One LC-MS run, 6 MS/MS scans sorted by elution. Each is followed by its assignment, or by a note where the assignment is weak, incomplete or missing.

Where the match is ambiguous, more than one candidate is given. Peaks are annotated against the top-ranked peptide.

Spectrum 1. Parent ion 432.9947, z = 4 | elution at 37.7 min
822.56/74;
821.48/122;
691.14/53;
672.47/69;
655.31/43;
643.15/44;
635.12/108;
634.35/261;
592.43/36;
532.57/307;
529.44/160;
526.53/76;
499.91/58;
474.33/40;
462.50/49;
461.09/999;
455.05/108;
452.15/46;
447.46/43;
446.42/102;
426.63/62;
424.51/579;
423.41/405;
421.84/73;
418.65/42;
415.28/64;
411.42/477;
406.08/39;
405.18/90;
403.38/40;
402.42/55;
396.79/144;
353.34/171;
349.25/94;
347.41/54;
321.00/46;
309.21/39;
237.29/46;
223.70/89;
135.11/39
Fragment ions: {"309.21": "y2", "446.42": "y3", "223.70": "y3^2", "821.48": "y6", "411.42": "y6^2", "529.44": "y8^2", "353.34": "y8^3", "634.35": "y10^2", "423.41": "y10^3", "691.14": "y11^2", "532.57": "y13^3", "349.25": "b3", "462.50": "b4", "672.47": "b6", "405.18": "b7^2", "455.05": "b8^2", "461.09": "y7^2 or y11^3", "447.46": "y3 M+1", "822.56": "y6 M+1"}
Assignment: K(+6.02)VDIPLHVPYDHQR(+6.02)
Conf.: secure
Mods: a heavy SILAC label on K1 and a heavy SILAC label on R14
Elemental formula: C66[13C]12H121N23O21
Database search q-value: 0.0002
Protein's organism: Mus musculus
Precursor neutral mass: 1727.950 Da

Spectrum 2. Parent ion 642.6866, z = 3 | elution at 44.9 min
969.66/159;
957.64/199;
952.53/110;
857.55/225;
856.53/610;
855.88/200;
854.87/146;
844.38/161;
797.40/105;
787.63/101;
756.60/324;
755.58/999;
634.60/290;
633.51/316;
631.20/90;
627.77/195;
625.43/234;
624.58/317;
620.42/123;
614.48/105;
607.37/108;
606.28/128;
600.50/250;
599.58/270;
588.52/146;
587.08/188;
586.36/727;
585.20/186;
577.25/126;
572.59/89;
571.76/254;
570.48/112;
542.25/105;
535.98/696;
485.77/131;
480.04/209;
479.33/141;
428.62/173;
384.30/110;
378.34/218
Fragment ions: {"755.58": "y6", "378.34": "y6^2", "856.53": "y7", "969.66": "y8", "542.25": "y9^2", "570.48": "y10^2", "797.40": "y14^2", "787.63": "b8", "844.38": "b9", "957.64": "b10", "479.33": "b10^2", "535.98": "b11^2", "586.36": "b12^2", "952.53": "y8-17", "756.60": "y6 M+1", "857.55": "y7 M+1"}
Assignment: AGAK(+6.02)PDQIGIITPYEGQR(+6.02)
Conf.: probable
Mods: a heavy SILAC label on K4 and a heavy SILAC label on R18
Elemental formula: C72[13C]12H136N24O27
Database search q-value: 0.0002
Protein's organism: Mus musculus
Precursor neutral mass: 1925.038 Da

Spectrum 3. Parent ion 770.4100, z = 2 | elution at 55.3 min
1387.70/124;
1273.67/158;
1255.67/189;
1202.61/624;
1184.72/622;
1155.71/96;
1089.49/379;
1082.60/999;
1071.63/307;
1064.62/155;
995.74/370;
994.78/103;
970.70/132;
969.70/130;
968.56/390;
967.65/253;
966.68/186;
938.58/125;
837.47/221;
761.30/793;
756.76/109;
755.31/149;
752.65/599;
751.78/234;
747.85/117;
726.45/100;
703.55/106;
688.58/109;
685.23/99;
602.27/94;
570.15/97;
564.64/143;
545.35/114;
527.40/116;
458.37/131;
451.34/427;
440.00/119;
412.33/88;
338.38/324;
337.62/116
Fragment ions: {"338.38": "y3", "451.34": "y4", "837.47": "y7", "938.58": "y8", "995.74": "y9", "1082.60": "y10", "458.37": "b5", "545.35": "b6", "602.27": "b7", "1089.49": "b11", "1202.61": "b12", "1273.67": "b13", "1387.70": "b14", "1064.62": "y10-18", "527.40": "b6-18", "1071.63": "b11-18", "1184.72": "b12-18", "1255.67": "b13-18", "761.30": "p-18^2"}
Assignment: AGDTLSGTC(+57.02)LLIANK(+6.02)
Conf.: secure
Mods: carbamidomethylation on C9 and a heavy SILAC label on K15
Elemental formula: C58[13C]6H112N18O23S
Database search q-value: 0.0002
Protein's organism: Mus musculus
Precursor neutral mass: 1538.805 Da

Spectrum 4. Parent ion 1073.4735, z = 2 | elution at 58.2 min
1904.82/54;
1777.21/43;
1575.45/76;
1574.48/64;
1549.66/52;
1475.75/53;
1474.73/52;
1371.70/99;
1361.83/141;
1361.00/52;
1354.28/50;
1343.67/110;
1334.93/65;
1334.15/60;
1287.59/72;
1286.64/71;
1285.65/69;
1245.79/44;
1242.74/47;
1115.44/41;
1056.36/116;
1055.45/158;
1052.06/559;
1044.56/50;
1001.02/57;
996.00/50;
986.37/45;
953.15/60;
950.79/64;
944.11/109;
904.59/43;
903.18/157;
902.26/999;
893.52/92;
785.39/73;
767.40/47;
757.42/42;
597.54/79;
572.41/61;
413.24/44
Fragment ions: {"597.54": "y4", "1285.65": "y10", "1904.82": "y16", "953.15": "y16^2", "1549.66": "b14", "944.11": "y16-18^2"}
Assignment: IQQFDDGGSDEEDIWEEK(+6.02)
Conf.: outside chance
Competing matches: VEPQSEDDLFPC(+57.02)TC(+57.02)HRR, outside chance
More than one sequence is compatible with the scan.
Precursor neutral mass: 2144.932 Da

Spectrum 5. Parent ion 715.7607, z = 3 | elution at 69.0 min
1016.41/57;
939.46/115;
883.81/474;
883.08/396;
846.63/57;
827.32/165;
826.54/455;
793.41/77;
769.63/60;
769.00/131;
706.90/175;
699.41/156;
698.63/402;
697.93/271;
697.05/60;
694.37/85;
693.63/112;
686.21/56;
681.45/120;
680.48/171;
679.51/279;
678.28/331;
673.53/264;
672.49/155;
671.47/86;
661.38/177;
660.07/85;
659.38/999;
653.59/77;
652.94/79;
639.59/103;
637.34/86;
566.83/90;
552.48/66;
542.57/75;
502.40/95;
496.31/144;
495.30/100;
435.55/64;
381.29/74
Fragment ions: {"661.38": "y12^2", "769.00": "y14^2", "826.54": "y15^2", "883.08": "y16^2", "939.46": "y17^2", "659.38": "y18^3", "1016.41": "y19^2", "678.28": "y19^3", "381.29": "b4"}
Assignment: IGPILDTNALQGEVK(+6.02)PVLQK(+6.02)
Conf.: probable
Mods: a heavy SILAC label on K15 and a heavy SILAC label on K20
Elemental formula: C84[13C]12H165N25O29
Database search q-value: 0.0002
Protein's organism: Mus musculus
Precursor neutral mass: 2144.260 Da

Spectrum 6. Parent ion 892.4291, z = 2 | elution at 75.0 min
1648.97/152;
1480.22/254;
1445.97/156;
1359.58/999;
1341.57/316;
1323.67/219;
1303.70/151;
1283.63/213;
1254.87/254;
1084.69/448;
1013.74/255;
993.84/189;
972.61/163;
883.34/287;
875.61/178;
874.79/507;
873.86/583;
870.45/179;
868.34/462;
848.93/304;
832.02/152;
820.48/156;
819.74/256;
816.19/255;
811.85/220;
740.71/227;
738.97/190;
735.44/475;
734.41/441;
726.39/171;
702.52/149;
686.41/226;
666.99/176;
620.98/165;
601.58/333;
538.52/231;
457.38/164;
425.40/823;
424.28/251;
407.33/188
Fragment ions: {"425.40": "y3", "538.52": "y4", "1013.74": "y8", "1084.69": "y9", "1254.87": "y11", "740.71": "y13^2", "820.48": "y14^2", "407.33": "y3-18"}
Assignment: GSC(+57.02)PQGLADSSWIPFR(+6.02)
Conf.: secure
Mods: carbamidomethylation on C3 and a heavy SILAC label on R16
Elemental formula: C72[13C]6H116N22O24S
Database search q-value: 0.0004
Protein's organism: Mus musculus
Precursor neutral mass: 1782.844 Da

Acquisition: Sample: Mus musculus. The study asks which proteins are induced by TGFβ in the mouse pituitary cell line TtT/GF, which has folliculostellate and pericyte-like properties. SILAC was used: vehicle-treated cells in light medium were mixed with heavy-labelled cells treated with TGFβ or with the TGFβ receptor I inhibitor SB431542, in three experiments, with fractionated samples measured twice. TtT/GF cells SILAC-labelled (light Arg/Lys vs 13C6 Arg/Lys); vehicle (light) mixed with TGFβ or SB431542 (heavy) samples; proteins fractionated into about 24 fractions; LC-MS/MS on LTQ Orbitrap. Conditions of this sample: strain: TtT/GF; material: cultured cells; silac mix: vehicle (light) and SB431542 TGFβ receptor I inhibitor (heavy); fraction: fraction 21. Peptides were generated by digestion with trypsin. Spectrometer: LTQ Orbitrap. Low-resolution MS/MS; allow 0.5 m/z on fragment masses.